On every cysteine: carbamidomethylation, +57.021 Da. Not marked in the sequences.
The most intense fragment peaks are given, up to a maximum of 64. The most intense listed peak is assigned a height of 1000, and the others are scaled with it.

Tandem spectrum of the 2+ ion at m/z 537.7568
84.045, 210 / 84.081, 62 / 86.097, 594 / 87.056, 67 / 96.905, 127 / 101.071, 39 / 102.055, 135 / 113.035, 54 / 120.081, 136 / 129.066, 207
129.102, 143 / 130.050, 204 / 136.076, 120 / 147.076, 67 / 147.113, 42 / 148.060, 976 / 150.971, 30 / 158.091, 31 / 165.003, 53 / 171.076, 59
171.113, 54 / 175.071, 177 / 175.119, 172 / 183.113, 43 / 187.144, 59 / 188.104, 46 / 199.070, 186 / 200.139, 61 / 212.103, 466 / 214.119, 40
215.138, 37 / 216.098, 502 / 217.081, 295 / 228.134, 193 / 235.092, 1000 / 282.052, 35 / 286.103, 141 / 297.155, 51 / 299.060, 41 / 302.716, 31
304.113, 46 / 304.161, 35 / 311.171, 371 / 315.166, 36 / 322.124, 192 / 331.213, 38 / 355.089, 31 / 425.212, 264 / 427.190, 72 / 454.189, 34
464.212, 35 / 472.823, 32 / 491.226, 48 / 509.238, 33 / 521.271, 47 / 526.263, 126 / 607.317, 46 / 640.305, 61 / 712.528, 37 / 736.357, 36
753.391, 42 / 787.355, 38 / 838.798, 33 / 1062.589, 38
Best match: TNPNVNLSSE, 0.99
Chemical formula: C43H71N13O19
Mass error: +0.1 ppm
Share of listed intensity explained: 75%
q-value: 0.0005
Neutral mass: 1073.499 Da
Specificity: one end was not made by the enzyme
Order not fixed by the main ion series: T1-N2, P3-N4
Matched peaks:
- 148.060: y1
- 235.092: y2
- 322.124: y3
- 216.098: b2
- 427.190: b4
- 526.263: b5
- 640.305: b6
- 753.391: b7
- 130.050: y1-18
- 217.081: y2-18
- 304.113: y3-18
- 199.070: b2-17
- 509.238: b5-17
- 736.357: b7-17
- 188.104: a2
- 147.076: int. SS-28
- 175.071: int. SS
- 200.139: int. NL-28
- 212.103: int. NP
- 214.119: int. NV
- 228.134: int. NL
- 297.155: int. NLS-18
- 311.171: int. PNV
- 315.166: int. NLS
- 425.212: int. NPNV
- 84.045: immonium E-18
- 86.097: immonium L/I
- 87.056: immonium N
- 102.055: immonium E

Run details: The material is from Phormidium sp. OSCR. Sample conditions: material: cell pellet; treatment: 13C-bicarbonate (2% 13C); setting: stirred photobioreactor, 16:8 h light:dark. Proteolysis was carried out with trypsin. The measurements used Q Exactive as the mass spectrometer and HCD for fragmentation.